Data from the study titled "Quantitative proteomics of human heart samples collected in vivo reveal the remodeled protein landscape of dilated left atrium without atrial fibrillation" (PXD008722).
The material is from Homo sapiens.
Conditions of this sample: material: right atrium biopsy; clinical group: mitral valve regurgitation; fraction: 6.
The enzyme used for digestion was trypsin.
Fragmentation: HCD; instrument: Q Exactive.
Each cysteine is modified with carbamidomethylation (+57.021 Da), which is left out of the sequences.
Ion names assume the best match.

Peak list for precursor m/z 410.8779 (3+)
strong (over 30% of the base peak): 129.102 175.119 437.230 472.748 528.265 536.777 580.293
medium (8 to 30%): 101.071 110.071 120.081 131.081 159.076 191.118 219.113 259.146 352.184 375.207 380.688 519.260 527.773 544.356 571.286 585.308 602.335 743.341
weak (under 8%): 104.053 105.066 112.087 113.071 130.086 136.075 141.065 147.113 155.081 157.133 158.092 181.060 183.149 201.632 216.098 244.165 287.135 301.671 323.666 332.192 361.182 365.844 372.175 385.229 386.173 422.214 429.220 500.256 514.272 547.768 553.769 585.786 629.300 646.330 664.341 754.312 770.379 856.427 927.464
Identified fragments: {"101.07": "Q immonium", "112.09": "R-NH3 immonium", "131.08": "a2+", "141.07": "b2-H2O+", "158.09": "y1-NH3+", "159.08": "b2+", "175.12": "y1+", "216.10": "internal SQ", "259.15": "y4++", "287.14": "b3+", "323.67": "y5++", "361.18": "y3+", "372.18": "y6-NH3++", "380.69": "y6++", "437.23": "y7++", "472.75": "y8++", "500.26": "y4-NH3+", "527.77": "y9-H2O++", "528.27": "y9-NH3++", "536.78": "y9++", "571.29": "y10-H2O++", "580.29": "y10++", "629.30": "y5-NH3+", "646.33": "y5+", "743.34": "y6-NH3+", "856.43": "y7-NH3+", "927.46": "b9+"}
Possible peptides:
* ASQALNERGER	99%
Mods: none
Formula: C48H83N19O19
Monoisotopic mass: 1229.6113 Da
Matched intensity: 62%
Backbone bonds with an ion: 10 of 10
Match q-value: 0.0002
Protein match: Syntaxin-binding protein 6 (STXBP6, Q8NFX7)
Protein's organism: Homo sapiens
Neutral mass: 1229.612 Da